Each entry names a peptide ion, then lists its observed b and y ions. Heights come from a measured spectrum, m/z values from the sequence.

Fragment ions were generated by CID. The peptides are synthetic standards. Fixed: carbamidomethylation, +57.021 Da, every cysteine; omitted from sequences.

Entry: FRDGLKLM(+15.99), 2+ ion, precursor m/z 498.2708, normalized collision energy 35
166.053 28 y1
260.662 2 y4++
279.137 42 y2
304.177 13 b2
359.206 7 b6++
407.232 75 y3
415.748 100 b7++
419.204 23 b3
424.737 10 y7++
476.225 13 b4
520.316 1 y4
577.338 14 y5
589.309 27 b5
692.365 17 y6
717.404 96 b6
830.488 47 b7
848.466 3 y7

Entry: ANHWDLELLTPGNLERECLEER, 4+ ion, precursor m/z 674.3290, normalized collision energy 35
304.162 1 y2
433.693 3 b7++
490.235 5 b8++
496.235 1 y7++
501.240 23 y12+++
534.923 9 y13+++
546.288 2 y4
546.777 24 b9++
560.756 2 y8++
572.618 2 y14+++
597.301 47 b10++
610.312 6 y15+++
617.298 2 y9++
620.651 1 b16+++
624.253 10 b5
645.828 3 b11++
653.326 4 y16+++
663.666 2 b17+++
702.830 7 y11++
717.009 2 b18+++
731.360 1 b13++
737.337 2 b6
751.357 100 y12++
754.704 2 b19+++
787.902 2 b14++
791.390 5 y19+++
797.718 1 b20+++
801.881 52 y13++
835.361 2 y6
837.076 2 y20+++
840.732 1 b21+++
858.423 14 y14++
866.379 6 b7
875.091 1 y21+++
914.965 2 y15++
979.463 7 b8
1092.547 2 b9
1093.542 1 y18++
1193.595 3 b10

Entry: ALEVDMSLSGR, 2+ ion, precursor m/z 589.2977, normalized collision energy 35
175.119 3 y1
185.128 8 b2
232.140 11 y2
314.171 16 b3
319.172 27 y3
325.668 2 y6++
383.182 1 y7++
413.239 13 b4
432.257 18 y4
432.716 23 y8++
497.237 100 y9++
519.289 32 y5
528.266 10 b5
553.779 24 y10++
650.329 20 y6
659.307 20 b6
746.339 11 b7
765.356 51 y7
859.423 14 b8
864.424 37 y8
946.455 15 b9
993.467 49 y9
1003.477 4 b10
1106.551 1 y10

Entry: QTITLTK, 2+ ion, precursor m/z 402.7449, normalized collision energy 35
147.113 8 y1
230.114 9 b2
231.650 2 y4++
248.160 60 y2
288.192 12 y5++
343.198 2 b3
361.245 61 y3
444.245 2 b4
462.292 100 y4
575.376 24 y5
658.377 1 b6
676.424 2 y6

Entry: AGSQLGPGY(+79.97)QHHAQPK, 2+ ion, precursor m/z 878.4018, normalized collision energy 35
344.156 2 b4
372.224 5 y3
443.261 14 y4
457.241 13 b5
514.262 8 b6
573.248 1 y9++
580.320 19 y5
611.315 1 b7
621.774 22 y10++
650.285 40 y11++
692.793 5 b13++
706.827 35 y12++
717.379 18 y6
756.823 100 b14++
770.856 3 y13++
805.349 19 b15++
814.372 56 y14++
842.883 7 y15++
845.438 18 y7
911.366 6 b9
1039.424 5 b10
1088.467 9 y8
1145.489 10 y9
1176.483 15 b11
1242.542 67 y10
1299.563 89 y11
1313.542 13 b12
1384.579 19 b13
1412.647 11 y12
1512.638 48 b14

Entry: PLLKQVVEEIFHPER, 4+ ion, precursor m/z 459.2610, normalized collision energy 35
175.119 3 y1
201.111 4 y3++
211.144 11 b2
229.119 2 y5+++
269.640 5 y4++
290.694 1 b5++
304.162 1 y2
324.228 7 b3
340.229 13 b6++
343.174 6 y5++
352.842 2 y8+++
385.865 7 y9+++
389.763 14 b7++
399.716 12 y6++
401.214 46 y3
418.887 1 y10+++
452.323 8 b4
464.238 6 y7++
478.610 11 b12+++
504.272 13 y12+++
510.961 2 b13+++
518.805 7 b9++
528.759 38 y8++
538.273 11 y4
541.967 100 y13+++
553.975 3 b14+++
575.348 5 b10++
578.293 50 y9++
579.661 5 y14+++
580.382 62 b5
627.828 27 y10++
648.882 1 b11++
679.450 9 b6
685.342 10 y5
691.857 8 y11++
717.411 3 b12++
755.904 4 y12++
778.519 2 b7
798.426 2 y6

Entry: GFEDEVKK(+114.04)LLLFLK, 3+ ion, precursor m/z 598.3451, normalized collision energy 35
205.097 14 b2
260.197 2 y2
334.140 3 b3
407.265 12 y3
449.167 4 b4
494.831 6 y7++
520.349 32 y4
524.259 24 b8++
558.879 12 y8++
578.209 6 b5
580.801 44 b9++
608.413 19 y9++
633.433 43 y5
637.343 27 b10++
672.934 17 y10++
677.278 9 b6
693.885 9 b11++
730.448 44 y11++
746.517 8 y6
767.419 6 b12++
794.969 100 y12++
805.373 1 b7
823.961 12 b13++
988.655 2 y7